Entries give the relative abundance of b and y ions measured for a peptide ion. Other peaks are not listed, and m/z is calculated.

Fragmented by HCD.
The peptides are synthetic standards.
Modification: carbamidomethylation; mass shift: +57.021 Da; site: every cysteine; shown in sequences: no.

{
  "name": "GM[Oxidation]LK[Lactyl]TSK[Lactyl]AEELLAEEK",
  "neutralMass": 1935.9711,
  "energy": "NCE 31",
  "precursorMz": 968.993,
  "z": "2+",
  "mz": [147.11, 205.06, 276.16, 318.15, 405.20, 476.24, 489.25, 518.26, 589.32, 619.31, 702.40, 706.34, 710.36, 731.38, 810.42, 831.45, 906.46, 960.49, 977.50, 1031.53, 1106.54, 1231.64, 1235.58, 1318.67, 1419.72, 1532.79, 1619.84],
  "intensity": [43, 100, 34, 68, 49, 70, 2, 25, 50, 17, 22, 12, 6, 2, 5, 13, 4, 51, 2, 67, 3, 20, 3, 62, 71, 4, 8],
  "label": ["y1", "b2", "y2", "b3", "y3", "y4", "b8++", "b4", "y5", "b5", "y6", "b6", "y12++", "b12++", "y13++", "y7", "b7", "y8", "b8", "y9", "b9", "y10", "b10", "y11", "y12", "b13", "y13"]
}

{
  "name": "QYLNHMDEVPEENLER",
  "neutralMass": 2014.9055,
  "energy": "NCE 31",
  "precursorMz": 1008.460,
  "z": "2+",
  "mz": [175.12, 292.13, 304.16, 405.21, 417.25, 519.26, 531.29, 614.28, 656.32, 660.33, 749.34, 806.36, 862.90, 886.43, 985.49, 1031.43, 1114.54, 1130.49, 1229.56, 1356.59, 1360.60, 1497.66, 1611.71, 1724.79],
  "intensity": [21, 7, 1, 14, 6, 3, 10, 46, 6, 11, 29, 14, 6, 100, 13, 2, 22, 12, 36, 1, 37, 15, 9, 3],
  "label": ["y1", "b2", "y2", "b3", "y3", "b4", "y4", "b10++", "b5", "y5", "y12++", "y13++", "y14++", "y7", "y8", "b8", "y9", "b9", "y10", "b11", "y11", "y12", "y13", "y14"]
}

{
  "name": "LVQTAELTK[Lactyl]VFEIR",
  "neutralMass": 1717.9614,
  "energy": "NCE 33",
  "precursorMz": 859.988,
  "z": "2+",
  "mz": [175.12, 213.16, 288.20, 341.22, 417.25, 442.27, 513.30, 564.31, 642.35, 663.38, 863.50, 964.55, 1077.63, 1206.67, 1277.71, 1378.76, 1506.82],
  "intensity": [39, 24, 51, 22, 22, 10, 3, 49, 5, 44, 48, 86, 75, 100, 75, 75, 28],
  "label": ["y1", "b2", "y2", "b3", "y3", "b4", "b5", "y4", "b6", "y5", "y6", "y7", "y8", "y9", "y10", "y11", "y12"]
}

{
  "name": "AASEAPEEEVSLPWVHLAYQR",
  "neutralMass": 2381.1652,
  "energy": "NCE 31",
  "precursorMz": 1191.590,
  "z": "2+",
  "mz": [143.08, 175.12, 230.11, 303.18, 359.16, 430.19, 466.24, 527.25, 537.28, 650.36, 656.29, 785.33, 787.42, 886.49, 914.37, 928.47, 977.00, 1013.44, 1072.57, 1077.04, 1169.62, 1213.56, 1282.71, 1369.74, 1952.99],
  "intensity": [6, 28, 8, 3, 23, 10, 23, 5, 19, 30, 11, 3, 51, 11, 10, 7, 20, 2, 8, 1, 100, 7, 5, 18, 1],
  "label": ["b2", "y1", "b3", "y2", "b4", "b5", "y3", "b6", "y4", "y5", "b7", "b8", "y6", "y7", "b9", "y15++", "y16++", "b10", "y8", "y18++", "y9", "b12", "y10", "y11", "y16"]
}

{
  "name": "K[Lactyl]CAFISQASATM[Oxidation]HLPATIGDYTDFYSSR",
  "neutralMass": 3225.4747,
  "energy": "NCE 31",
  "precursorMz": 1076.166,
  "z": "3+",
  "mz": [175.10, 175.12, 262.15, 330.16, 349.18, 568.77, 659.31, 692.82, 712.82, 774.34, 779.38, 796.86, 875.39, 901.93, 907.43, 921.94, 978.47, 1038.45, 1136.54, 1160.53, 1176.55, 1210.50, 1224.56, 1268.08, 1324.62, 1398.15, 1424.63, 1495.67, 1592.72, 1705.81],
  "intensity": [4, 43, 16, 9, 27, 9, 17, 17, 6, 19, 7, 30, 2, 7, 4, 4, 9, 41, 10, 9, 16, 19, 12, 49, 13, 28, 12, 5, 100, 14],
  "label": ["y3++", "y1", "y2", "y5++", "y3", "b10++", "y5", "b12++", "y12++", "y6", "b6", "y14++", "y7", "b16++", "b7", "y16++", "b8", "y8", "b10", "y21++", "b21++", "y10", "y22++", "y23++", "y24++", "y25++", "y12", "y13", "y14", "y15"]
}

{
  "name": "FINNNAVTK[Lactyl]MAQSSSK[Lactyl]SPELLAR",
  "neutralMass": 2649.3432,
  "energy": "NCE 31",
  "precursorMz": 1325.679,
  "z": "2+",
  "mz": [175.12, 246.16, 261.16, 359.24, 375.20, 472.32, 489.25, 603.29, 674.33, 698.42, 773.39, 785.45, 833.40, 874.44, 985.57, 1072.60, 1074.56, 1081.56, 1159.63, 1246.66, 1374.72, 1445.76, 1576.80, 1776.92, 1877.96, 1977.03],
  "intensity": [63, 58, 10, 81, 14, 25, 21, 26, 30, 98, 12, 100, 2, 5, 32, 61, 22, 5, 32, 49, 34, 60, 27, 9, 17, 11],
  "label": ["y1", "y2", "b2", "y3", "b3", "y4", "b4", "b5", "b6", "y6", "b7", "y7", "b15++", "b8", "y8", "y9", "b9", "y19++", "y10", "y11", "y12", "y13", "y14", "y15", "y16", "y17"]
}

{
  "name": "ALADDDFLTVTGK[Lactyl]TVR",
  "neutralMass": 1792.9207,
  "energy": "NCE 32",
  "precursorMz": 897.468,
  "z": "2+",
  "mz": [175.12, 185.13, 256.17, 274.19, 371.19, 375.24, 467.27, 486.22, 575.35, 601.25, 632.37, 733.42, 748.31, 805.41, 810.41, 832.49, 861.40, 933.54, 962.45, 1046.62, 1061.52, 1162.56, 1193.69, 1219.58, 1308.72, 1423.74, 1520.75, 1538.77, 1609.81, 1619.82],
  "intensity": [14, 46, 11, 4, 9, 12, 1, 7, 6, 8, 19, 57, 10, 1, 1, 44, 3, 100, 1, 47, 2, 1, 23, 1, 10, 9, 1, 8, 7, 1],
  "label": ["y1", "b2", "b3", "y2", "b4", "y3", "y8++", "b5", "y4", "b6", "y5", "y6", "b7", "y14++", "b15++", "y7", "b8", "y8", "b9", "y9", "b10", "b11", "y10", "b12", "y11", "y12", "b14", "y13", "y14", "b15"]
}

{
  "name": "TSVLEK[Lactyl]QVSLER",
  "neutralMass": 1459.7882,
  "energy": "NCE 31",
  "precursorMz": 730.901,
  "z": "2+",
  "mz": [175.12, 189.09, 288.16, 304.16, 417.25, 466.26, 479.27, 504.28, 587.33, 603.35, 858.46, 931.52, 957.53, 1060.56, 1157.64, 1173.65],
  "intensity": [100, 10, 16, 5, 10, 11, 4, 23, 5, 11, 7, 29, 3, 20, 1, 31],
  "label": ["y1", "b2", "b3", "y2", "y3", "y7++", "b8++", "y4", "y9++", "y5", "b7", "y7", "b8", "y8", "b10", "y9"]
}

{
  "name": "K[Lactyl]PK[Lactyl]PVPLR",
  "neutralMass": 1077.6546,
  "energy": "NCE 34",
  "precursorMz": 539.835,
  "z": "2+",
  "mz": [175.12, 288.20, 291.19, 298.18, 385.26, 391.25, 439.78, 484.32, 498.29, 581.38, 595.34, 694.41, 781.49, 878.55],
  "intensity": [17, 3, 1, 25, 14, 10, 47, 4, 44, 100, 1, 4, 24, 34],
  "label": ["y1", "y2", "y5++", "b2", "y3", "y6++", "y7++", "y4", "b3", "y5", "b4", "b5", "y6", "y7"]
}

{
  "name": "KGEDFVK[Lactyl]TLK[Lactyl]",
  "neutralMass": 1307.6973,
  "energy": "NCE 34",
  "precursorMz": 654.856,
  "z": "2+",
  "mz": [186.12, 219.13, 315.17, 332.22, 430.19, 433.27, 438.73, 489.25, 562.30, 577.26, 633.38, 676.33, 876.45, 977.49, 1090.58],
  "intensity": [1, 100, 4, 39, 7, 9, 3, 5, 1, 8, 4, 31, 18, 25, 19],
  "label": ["b2", "y1", "b3", "y2", "b4", "y3", "b7++", "b8++", "y8++", "b5", "y4", "b6", "b7", "b8", "b9"]
}

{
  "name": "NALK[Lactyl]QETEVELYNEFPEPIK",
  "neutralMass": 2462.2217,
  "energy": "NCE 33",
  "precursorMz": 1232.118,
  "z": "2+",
  "mz": [147.11, 186.09, 260.20, 299.17, 357.25, 486.29, 499.29, 583.34, 627.35, 730.41, 756.39, 859.46, 973.50, 986.48, 1085.55, 1136.56, 1249.65, 1378.69, 1477.76, 1606.80, 1707.85, 1836.89, 1964.95],
  "intensity": [12, 37, 5, 67, 74, 6, 27, 100, 9, 40, 12, 14, 37, 6, 4, 42, 29, 46, 27, 14, 23, 20, 10],
  "label": ["y1", "b2", "y2", "b3", "y3", "y4", "b4", "y5", "b5", "y6", "b6", "y7", "y8", "b8", "b9", "y9", "y10", "y11", "y12", "y13", "y14", "y15", "y16"]
}

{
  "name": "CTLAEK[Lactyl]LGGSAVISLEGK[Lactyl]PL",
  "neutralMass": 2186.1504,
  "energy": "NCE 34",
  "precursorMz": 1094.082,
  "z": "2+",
  "mz": [132.10, 229.15, 429.27, 580.78, 615.33, 650.36, 728.42, 945.47, 1002.49, 1089.52, 1299.72, 1758.89],
  "intensity": [1, 100, 3, 1, 1, 1, 1, 6, 2, 1, 1, 1],
  "label": ["y1", "y2", "y3", "b11++", "y5", "y13++", "y6", "b8", "b9", "b10", "y13", "b17"]
}